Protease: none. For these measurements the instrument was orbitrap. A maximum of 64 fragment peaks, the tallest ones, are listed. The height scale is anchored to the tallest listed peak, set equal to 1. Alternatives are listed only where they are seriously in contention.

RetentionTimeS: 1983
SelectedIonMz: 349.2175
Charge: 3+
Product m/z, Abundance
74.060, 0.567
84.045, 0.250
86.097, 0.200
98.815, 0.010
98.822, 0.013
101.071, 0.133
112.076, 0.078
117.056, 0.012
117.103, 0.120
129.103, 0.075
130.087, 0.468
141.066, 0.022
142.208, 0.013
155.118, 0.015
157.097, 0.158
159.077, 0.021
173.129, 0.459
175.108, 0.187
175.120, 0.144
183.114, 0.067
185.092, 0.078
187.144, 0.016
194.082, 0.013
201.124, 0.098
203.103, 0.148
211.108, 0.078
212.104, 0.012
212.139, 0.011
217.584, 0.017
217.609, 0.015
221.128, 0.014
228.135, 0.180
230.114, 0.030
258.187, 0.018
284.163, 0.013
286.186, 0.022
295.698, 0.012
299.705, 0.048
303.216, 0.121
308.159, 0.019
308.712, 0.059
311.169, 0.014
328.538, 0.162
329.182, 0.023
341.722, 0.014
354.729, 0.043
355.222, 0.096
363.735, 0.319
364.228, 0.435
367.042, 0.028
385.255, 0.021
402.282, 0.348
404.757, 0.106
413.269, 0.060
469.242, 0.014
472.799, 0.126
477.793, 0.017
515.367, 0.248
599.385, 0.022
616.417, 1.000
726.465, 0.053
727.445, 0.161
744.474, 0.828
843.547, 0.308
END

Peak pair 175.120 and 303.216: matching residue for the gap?
The gap equals 128.096 and corresponds to lysine (K), which has a residue mass of 128.095.

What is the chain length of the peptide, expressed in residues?
The peptide is 9 residues long.

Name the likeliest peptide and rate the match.
TTVQTIVKR
ID confidence: almost certain, 99%

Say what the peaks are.
y5 616.417; y6 744.474; a1 74.060; int(TV-CO) 173.129; y6-NH3++ 364.228; y3 402.282; y6-H2O++ 363.735; y7 843.547; imm. Q-NH3 84.045; y4 515.367; imm. L/I 86.097; a2 175.108; int(VQ) 228.135; y6-NH3 727.445; b2 203.103; y1 175.120; imm. Q 101.071; y8++ 472.799; y2 303.216; int(TV) 201.124; b2-H2O 185.092; int(TV-H2O) 183.114; y7-H2O++ 413.269; y5++ 308.712; y6-H2O 726.465; y5-H2O++ 299.705; int(QT) 230.114; int(TVQ) 329.182; y2-NH3 286.186; y5-NH3 599.385; y3-NH3 385.255; y4++ 258.187; b3-H2O 284.163; int(QT-H2O) 212.104

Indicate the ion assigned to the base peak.
m/z 616.417 corresponds to y5, i.e. the last 5 residues (TIVKR), charge 1+.